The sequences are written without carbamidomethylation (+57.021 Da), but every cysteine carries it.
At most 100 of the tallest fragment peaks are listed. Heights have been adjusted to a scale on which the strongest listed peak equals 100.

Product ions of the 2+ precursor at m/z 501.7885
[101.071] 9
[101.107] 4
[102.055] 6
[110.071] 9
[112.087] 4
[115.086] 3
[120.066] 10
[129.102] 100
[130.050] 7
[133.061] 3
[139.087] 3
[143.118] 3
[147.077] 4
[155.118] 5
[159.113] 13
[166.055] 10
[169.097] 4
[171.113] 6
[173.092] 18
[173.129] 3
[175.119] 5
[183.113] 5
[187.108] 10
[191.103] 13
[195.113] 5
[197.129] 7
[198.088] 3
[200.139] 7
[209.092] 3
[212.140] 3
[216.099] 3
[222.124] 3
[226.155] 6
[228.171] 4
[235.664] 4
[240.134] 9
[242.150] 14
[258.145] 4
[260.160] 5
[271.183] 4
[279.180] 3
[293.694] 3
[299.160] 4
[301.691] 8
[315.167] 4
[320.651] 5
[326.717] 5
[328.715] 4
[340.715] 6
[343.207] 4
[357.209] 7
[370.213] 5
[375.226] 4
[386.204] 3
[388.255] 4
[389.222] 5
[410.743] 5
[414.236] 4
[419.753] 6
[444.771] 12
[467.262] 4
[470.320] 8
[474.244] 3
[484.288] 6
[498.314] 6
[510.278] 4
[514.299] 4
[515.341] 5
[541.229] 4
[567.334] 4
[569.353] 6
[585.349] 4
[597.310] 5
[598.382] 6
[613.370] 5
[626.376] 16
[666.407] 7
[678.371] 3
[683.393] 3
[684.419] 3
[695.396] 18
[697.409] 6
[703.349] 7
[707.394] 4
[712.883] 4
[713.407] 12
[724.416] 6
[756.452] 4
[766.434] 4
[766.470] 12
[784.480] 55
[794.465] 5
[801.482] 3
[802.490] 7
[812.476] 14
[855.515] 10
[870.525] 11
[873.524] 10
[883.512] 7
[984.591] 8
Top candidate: RKNVQSVAT
Est. probability: 0.99
Not ruled out: none
PTMs: none | Chemical formula: C41H75N15O14 | Calculated mass: 1001.5618 Da | Share of listed intensity explained: 30% | Species: Caenorhabditis elegans | Measured neutral mass: 1001.562 Da | Stretches of unproven order: R1-V4
Peak assignments: 120.066 y1 +T, 191.103 y2 +A, 498.314 b4, 626.376 b5 +Q, 713.407 b6 +S, 357.209 b6++, 812.476 b7 +V, 883.512 b8 +A, 102.055 y1-H2O, 173.092 y2-H2O, 695.396 b6-H2O, 794.465 b7-H2O, 470.320 a4, 598.382 a5, 784.480 a7, 855.515 a8, 101.071 Imm-Q, 101.107 Imm-K, 112.087 Imm-R-NH3

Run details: Organism: Caenorhabditis elegans. Sample conditions: strain: syp-4::ha(ie29); gfp::cosa-1(meIs8); genotype: HA-tagged SYP-4, GFP-tagged COSA-1; material: meiotic nuclei from germline; time: young adult (48 hours after L1); medium: peptone-enriched nematode growth medium with E. coli OP50; treatment: bait: anti-HA antibody (SYP-4::HA); extract: anti-HA immunoprecipitation, in-gel digestion. The peptides result from digestion with chymotrypsin.